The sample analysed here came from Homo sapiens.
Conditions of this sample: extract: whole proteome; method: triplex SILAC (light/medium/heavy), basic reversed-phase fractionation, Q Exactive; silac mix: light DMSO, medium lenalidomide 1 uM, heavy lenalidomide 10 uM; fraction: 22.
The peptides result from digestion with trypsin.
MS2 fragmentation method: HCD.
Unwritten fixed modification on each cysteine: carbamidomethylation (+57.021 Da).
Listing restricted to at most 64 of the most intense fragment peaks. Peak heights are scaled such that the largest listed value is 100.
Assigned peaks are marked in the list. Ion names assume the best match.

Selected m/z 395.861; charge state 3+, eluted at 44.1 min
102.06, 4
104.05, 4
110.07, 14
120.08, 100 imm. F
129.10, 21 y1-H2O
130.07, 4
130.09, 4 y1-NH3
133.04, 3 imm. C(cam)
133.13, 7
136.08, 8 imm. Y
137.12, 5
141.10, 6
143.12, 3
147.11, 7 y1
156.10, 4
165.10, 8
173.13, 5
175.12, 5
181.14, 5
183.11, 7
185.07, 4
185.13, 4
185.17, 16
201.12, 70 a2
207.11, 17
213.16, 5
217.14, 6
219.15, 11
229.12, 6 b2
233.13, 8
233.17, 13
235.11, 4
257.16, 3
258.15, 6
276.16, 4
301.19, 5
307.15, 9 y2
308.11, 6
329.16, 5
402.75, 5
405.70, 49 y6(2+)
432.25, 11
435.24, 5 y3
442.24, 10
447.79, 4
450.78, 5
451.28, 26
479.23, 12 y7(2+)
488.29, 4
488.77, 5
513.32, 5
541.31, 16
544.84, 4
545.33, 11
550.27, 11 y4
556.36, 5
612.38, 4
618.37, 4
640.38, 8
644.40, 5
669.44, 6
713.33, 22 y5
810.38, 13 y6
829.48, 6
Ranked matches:
1. DLFPYDKCK (very high, 99%)
Modifications: only the fixed ones | Molecular formula: C54H80N12O16S | Calculated mass: 1184.5536 Da | Intensity explained: 50% | Protein: Hepatoma-derived growth factor-related protein 2 (HDGFL2, Q7Z4V5)